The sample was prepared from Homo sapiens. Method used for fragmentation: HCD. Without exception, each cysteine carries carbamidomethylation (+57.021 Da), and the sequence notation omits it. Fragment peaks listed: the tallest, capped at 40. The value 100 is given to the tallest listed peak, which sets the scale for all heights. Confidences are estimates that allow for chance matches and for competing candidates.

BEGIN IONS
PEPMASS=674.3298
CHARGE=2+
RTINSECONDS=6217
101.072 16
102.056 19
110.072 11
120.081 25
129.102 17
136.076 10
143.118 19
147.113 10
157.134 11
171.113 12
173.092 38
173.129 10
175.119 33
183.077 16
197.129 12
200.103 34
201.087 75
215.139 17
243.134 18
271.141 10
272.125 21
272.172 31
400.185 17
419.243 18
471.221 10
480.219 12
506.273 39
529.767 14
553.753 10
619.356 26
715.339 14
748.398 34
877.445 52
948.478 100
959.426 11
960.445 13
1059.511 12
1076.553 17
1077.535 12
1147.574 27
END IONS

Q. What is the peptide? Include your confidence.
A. AEAQAEELSFPR
Reliability: 99%
Alternatives: n/a

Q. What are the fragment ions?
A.
175.119,y(1)
272.172,y(2)
419.243,y(3)
506.273,y(4)
619.356,y(5)
748.398,y(6)
877.445,y(7)
948.478,y(8)
1147.574,y(10)
201.087,b(2)
272.125,b(3)
400.185,b(4)
471.221,b(5)
1059.511,y(9)-NH3
529.767,y(9)-H2O²⁺
183.077,b(2)-H2O
173.092,a(2)
200.103,int AQ
215.139,int EL-CO
243.134,int EL
271.141,int AQA
101.072,imm. Q
102.056,imm. E
120.081,imm. F

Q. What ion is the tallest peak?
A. Identity of m/z 948.478: y(8) - the last 8 residues (AEELSFPR), charge 1+.